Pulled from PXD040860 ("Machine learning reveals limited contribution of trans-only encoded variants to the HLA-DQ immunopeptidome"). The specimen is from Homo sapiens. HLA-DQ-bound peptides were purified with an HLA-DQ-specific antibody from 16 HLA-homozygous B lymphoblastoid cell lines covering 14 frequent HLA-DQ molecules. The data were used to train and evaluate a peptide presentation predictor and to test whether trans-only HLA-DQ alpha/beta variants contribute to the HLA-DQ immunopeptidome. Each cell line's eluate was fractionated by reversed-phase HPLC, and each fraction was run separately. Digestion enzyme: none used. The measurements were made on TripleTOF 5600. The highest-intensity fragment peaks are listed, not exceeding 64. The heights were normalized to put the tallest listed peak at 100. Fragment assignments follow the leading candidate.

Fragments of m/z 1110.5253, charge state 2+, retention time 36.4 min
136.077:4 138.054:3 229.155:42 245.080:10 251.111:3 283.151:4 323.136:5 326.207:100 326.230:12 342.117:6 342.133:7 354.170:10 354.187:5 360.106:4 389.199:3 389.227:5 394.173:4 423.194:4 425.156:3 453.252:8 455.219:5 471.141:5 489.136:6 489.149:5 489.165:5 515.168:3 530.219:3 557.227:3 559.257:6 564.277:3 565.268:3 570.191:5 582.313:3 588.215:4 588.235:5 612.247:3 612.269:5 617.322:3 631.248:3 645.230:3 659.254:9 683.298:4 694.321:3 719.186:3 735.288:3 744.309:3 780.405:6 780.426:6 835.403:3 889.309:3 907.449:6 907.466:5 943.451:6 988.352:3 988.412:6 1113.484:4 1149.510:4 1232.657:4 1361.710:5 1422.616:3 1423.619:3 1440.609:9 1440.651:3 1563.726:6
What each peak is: 229.155 (y2 +PL); 326.207 (y3 +P); 780.405 (y7); 1232.657 (y12); 1361.710 (y13 +E); 245.080 (b2 +DE); 360.106 (b3 +D); 489.149 (b4 +E); 588.215 (b5 +V); 659.254 (b6 +A); 1440.609 (b14); 471.141 (b4-18); 1422.616 (b14-18); 1423.619 (b14-17); 342.133 (internal PDE); 453.252 (internal PNAAV); 455.219 (internal PDEI)
ID: DEDEVAAEEPNAAVPDEIPPL, probability 0.99
Mods: none
Calculated monoisotopic mass: 2219.0118 Da
Share of listed intensity explained: 53%
Observed mass: 2219.036 Da
Residues the ladder does not order: D1-E2, A7-E8, P10-V14, P15-I18, P20-L21